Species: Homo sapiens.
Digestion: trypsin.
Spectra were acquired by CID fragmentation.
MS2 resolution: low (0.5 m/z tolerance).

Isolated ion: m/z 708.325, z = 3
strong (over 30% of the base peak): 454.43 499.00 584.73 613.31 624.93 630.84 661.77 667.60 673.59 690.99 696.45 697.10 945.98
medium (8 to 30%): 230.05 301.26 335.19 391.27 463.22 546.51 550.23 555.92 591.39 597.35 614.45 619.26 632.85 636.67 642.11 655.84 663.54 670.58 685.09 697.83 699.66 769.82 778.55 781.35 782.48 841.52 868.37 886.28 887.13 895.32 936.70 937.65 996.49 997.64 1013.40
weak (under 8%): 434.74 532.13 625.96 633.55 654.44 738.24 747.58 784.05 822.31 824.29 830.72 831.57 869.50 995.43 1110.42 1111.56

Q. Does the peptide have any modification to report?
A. Yes; a TMT 6/10/11-plex tag on the N-terminus and oxidation on M15.

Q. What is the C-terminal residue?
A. Serine, written S.

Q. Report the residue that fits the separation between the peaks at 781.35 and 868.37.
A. A residue mass of 87.03, that of serine (S), matches the observed gap of 87.02.

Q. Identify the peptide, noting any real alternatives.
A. [TMT6plex]-APNTPASGANGDGSM[Oxidation]SQTQS
How sure: confident
Other possibilities: none

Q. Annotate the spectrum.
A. y6+ 697.10, b9++ 499.00, b4+ 613.31, b11++ 584.73, b17++ 895.32, b15-H2O++ 778.55, b6+ 781.35, y8+ 841.52, b4+ isotope 614.45, y3+ 335.19, y4+ 463.22, b10++ 555.92, b9+ 996.49, b13++ 670.58, b7+ 868.37, b18-H2O++ 936.70, y5+ 550.23, b12++ 642.11, y10+ 1013.40, b1+ 301.26, b12-H2O++ 632.85, b7+ isotope 869.50, y8-NH3+ 824.29, b7++ 434.74, b16++ 830.72, y10-H2O+ 995.43, y5-H2O+ 532.13

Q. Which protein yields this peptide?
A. Protease 1 (P15636, Achromobacter lyticus), residues 287 to 306.